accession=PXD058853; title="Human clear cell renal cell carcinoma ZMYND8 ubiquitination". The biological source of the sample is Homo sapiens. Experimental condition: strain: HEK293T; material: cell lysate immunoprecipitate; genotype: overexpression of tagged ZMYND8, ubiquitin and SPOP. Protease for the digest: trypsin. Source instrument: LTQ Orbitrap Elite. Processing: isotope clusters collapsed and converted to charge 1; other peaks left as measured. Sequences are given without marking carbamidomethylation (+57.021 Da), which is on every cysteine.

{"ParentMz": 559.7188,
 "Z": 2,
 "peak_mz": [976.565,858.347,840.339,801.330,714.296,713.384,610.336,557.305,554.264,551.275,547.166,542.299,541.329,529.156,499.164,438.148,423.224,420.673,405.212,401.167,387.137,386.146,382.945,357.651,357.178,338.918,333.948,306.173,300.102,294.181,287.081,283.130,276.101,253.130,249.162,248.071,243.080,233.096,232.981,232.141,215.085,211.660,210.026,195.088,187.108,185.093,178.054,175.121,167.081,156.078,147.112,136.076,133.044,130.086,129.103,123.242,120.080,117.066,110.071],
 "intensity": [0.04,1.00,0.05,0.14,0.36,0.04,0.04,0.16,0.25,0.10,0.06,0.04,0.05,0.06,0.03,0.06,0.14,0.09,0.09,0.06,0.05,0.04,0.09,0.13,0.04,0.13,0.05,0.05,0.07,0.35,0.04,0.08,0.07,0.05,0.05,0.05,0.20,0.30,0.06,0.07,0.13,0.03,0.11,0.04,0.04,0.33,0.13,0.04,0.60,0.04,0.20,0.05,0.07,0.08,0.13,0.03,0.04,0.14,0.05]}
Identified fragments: 120.080 is imm. F, 129.103 is y1-H2O+, 130.086 is y1-NH3+, 133.044 is imm. C(cam), 147.112 is y1+, 233.096 is a2+, 243.080 is b2-H2O+, 248.071 is int. SC, 276.101 is int. MGS, 294.181 is y2+, 300.102 is b3-H2O+, 357.651 is y5++, 387.137 is b4-H2O+, 401.167 is y6++, 405.212 is y3-H2O+, 420.673 is y7-H2O++, 423.224 is y3+, 547.166 is b5-H2O+, 554.264 is y4+, 714.296 is y5+, 801.330 is y6+, 840.339 is y7-H2O+, 858.347 is y7+
Interpretation: EMGSCMEFK
Probability correct: 0.99
Not ruled out: none in contention
Modifications: only the fixed ones
Calculated mass: 1117.4242 Da
Intensity explained: 56%
Bond coverage: 7 of 8
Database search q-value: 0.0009
Protein's organism: Homo sapiens
Observed mass: 1117.423 Da